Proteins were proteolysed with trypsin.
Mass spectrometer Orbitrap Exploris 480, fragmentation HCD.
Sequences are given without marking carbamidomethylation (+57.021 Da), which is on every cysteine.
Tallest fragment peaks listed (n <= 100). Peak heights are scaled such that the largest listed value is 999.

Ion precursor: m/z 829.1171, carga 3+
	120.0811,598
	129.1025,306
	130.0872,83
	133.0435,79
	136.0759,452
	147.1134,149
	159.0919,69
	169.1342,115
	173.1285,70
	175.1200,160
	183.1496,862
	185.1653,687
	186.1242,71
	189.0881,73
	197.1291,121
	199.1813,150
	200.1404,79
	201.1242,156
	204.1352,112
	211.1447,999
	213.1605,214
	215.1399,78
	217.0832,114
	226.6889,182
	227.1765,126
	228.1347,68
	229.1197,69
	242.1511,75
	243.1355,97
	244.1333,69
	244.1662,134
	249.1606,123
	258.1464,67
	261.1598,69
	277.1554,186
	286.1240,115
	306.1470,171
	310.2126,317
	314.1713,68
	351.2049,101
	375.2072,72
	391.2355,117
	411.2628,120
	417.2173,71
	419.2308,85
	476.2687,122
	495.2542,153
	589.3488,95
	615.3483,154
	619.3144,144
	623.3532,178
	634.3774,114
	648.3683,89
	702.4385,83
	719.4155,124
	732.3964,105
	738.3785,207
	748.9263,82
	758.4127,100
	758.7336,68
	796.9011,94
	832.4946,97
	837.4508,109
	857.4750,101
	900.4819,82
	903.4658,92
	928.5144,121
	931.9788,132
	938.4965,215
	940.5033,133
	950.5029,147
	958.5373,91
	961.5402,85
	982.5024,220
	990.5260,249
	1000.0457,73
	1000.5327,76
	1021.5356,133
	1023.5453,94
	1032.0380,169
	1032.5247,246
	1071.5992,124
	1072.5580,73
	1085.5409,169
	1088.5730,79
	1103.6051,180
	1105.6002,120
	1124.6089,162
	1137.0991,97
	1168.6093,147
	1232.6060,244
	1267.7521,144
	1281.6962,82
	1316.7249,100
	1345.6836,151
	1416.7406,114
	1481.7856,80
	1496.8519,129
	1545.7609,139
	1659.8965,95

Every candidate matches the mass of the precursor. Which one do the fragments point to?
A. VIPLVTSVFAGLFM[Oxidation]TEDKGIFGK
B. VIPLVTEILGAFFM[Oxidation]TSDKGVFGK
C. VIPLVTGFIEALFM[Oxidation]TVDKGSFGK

C
How many b and y ions does each candidate match? 11 for A, 15 for B and 22 for C.

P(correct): 99%
Explained peaks:
ion	m/z
Imm-F	120.0811
y1-H2O	129.1025
y1-NH3	130.0872
y1	147.1134
a2	185.1653
y2-H2O	186.1242
y2	204.1352
b2	213.1605
internal VTG	258.1464
internal TGF	306.1470
b3	310.2126
internal IEA	314.1713
y3	351.2049
internal PLVT	411.2628
y8²⁺	419.2308
y5	495.2542
internal PLVTGF	615.3483
y6	623.3532
y7	738.3785
y8	837.4508
y16²⁺	903.4658
y17²⁺	931.9788
y9	938.4965
y18-CH4SO²⁺	950.5029
y18²⁺	982.5024
y10-CH4SO	1021.5356
y19²⁺	1032.0380
y10	1085.5409
y20²⁺	1088.5730
y21²⁺	1137.0991
y11-CH4SO	1168.6093
y11	1232.6060
y12-CH4SO	1281.6962
y12	1345.6836
y13	1416.7406
y14	1545.7609